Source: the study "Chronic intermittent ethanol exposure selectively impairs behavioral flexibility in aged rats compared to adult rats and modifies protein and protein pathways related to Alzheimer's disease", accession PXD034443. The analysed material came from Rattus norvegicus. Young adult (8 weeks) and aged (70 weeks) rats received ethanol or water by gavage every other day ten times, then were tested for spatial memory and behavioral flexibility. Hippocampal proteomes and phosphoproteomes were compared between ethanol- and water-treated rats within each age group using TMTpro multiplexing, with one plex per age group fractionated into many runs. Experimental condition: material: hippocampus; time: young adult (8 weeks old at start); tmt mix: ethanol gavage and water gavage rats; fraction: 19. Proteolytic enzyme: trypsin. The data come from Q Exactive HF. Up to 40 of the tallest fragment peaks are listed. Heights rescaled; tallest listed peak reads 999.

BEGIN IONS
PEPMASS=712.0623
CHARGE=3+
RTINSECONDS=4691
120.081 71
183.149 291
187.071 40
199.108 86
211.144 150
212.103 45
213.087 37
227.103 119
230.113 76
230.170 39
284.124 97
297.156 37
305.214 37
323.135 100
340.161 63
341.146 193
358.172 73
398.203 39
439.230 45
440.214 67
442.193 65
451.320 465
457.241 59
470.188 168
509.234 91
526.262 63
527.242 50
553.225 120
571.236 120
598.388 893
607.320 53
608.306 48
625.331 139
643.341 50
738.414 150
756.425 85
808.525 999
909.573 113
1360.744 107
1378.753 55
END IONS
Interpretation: QTQVSVLPEGGETPLFK[TMTpro]
ID confidence: 0.99
Elemental formula: C90[13C]7H157N21[15N]2O30 | Calculated monoisotopic mass: 2133.1642 Da | Precursor mass error: +0.4 ppm | Matched intensity: 89% | Backbone bonds with an ion: 9 of 16 | Stretches of unproven order: Q1-T2, S5-V6, P8-E12, P14-L15
Interpreted peaks: 808.525: y4+, 598.388: y2+, 451.320: y1+, 183.149: LP-CO internal, 341.146: b3-NH3+, 470.188: PEGGE internal, 738.414: b7-H2O+, 211.144: LP internal, 625.331: b6-H2O+, 571.236: PEGGET internal, 227.103: PE internal, 909.573: y5+, 1360.744: y10-H2O+, 284.124: PEG internal, 199.108: TP internal, 756.425: b7+, 230.113: b2+, 358.172: b3+, 120.081: F immonium, 440.214: b4-NH3+, 526.262: b5-H2O+, 340.161: b3-H2O+, 457.241: b4+, 1378.753: y10+, 527.242: b5-NH3+, 643.341: b6+, 212.103: b2-H2O+, 439.230: b4-H2O+, 187.071: EG internal, 213.087: b2-NH3+, 305.214: whole tag